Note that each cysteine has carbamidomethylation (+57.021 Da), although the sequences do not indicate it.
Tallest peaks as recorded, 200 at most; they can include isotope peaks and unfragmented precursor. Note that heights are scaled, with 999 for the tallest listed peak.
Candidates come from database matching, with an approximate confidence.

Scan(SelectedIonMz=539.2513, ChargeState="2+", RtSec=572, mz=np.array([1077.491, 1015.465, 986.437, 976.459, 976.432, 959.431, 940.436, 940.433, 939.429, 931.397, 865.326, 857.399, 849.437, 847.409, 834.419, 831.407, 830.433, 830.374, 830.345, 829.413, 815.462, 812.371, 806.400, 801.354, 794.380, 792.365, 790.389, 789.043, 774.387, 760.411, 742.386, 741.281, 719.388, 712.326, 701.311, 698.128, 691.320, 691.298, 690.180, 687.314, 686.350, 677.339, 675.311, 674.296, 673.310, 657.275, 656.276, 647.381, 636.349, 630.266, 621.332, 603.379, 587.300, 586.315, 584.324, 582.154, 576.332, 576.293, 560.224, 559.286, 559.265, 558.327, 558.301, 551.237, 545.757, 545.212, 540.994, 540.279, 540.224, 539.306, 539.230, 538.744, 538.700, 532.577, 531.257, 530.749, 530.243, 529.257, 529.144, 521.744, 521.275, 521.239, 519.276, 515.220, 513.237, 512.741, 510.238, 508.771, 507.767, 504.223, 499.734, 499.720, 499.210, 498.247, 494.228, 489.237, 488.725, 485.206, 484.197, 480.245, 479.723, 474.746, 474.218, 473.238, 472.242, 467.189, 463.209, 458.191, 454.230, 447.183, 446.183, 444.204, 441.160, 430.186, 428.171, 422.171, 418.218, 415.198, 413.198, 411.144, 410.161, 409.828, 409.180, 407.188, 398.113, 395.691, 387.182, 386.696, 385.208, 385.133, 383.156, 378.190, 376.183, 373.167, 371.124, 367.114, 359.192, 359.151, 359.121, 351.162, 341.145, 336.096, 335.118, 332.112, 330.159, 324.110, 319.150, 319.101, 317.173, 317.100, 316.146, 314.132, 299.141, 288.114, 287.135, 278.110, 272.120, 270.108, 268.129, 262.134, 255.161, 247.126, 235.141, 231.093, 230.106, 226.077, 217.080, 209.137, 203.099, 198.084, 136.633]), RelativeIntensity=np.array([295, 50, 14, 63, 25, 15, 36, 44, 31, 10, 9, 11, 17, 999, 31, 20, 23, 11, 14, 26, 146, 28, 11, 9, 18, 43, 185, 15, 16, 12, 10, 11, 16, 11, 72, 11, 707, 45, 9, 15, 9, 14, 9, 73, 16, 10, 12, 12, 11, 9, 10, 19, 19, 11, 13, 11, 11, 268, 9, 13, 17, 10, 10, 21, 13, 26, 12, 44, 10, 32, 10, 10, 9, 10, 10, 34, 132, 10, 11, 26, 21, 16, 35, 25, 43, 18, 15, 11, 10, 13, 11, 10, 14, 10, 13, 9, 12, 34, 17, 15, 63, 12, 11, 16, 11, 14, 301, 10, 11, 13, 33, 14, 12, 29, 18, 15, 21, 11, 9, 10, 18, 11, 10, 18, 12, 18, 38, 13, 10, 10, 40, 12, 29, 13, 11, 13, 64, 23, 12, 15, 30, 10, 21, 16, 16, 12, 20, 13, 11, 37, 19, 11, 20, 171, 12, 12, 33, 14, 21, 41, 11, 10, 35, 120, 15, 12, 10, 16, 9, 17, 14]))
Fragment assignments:
262.134	y2 +DK
376.183	y3 +N
463.209	y4 +S
576.293	y5 +L
691.320	y6 +D
790.389	y7 +V
395.691	y7++
847.409	y8 +G
976.459	y9 +E
488.725	y9++
231.093	b2 +TE
288.114	b3 +G
387.182	b4 +V
931.397	b9
359.151	y3-NH3
446.183	y4-NH3
559.265	y5-NH3
673.310	y6-H2O
674.296	y6-NH3
386.696	y7-H2O++
829.413	y8-H2O
830.374	y8-NH3
415.198	y8-H2O++
959.431	y9-NH3
479.723	y9-H2O++
270.108	b3-H2O
484.197	b5-H2O
203.099	a2
359.192	a4
530.243	p-H2O++
1077.491	p
272.120	internal GVD
316.146	internal DLS
385.208	internal GVDL
447.183	y4-NH3 iso1
530.749	p-H2O++ iso1
Assignment: TEGVDLSNDK
Conf.: firm
Modified residues: none
Monoisotopic mass: 1076.4986 Da
Precursor error: -9.8 ppm
Matched intensity: 62%
Bond coverage: 9 of 9
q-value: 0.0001
Observed mass: 1076.488 Da
Order not shown by the fragments: none

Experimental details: Protease for the digest: trypsin.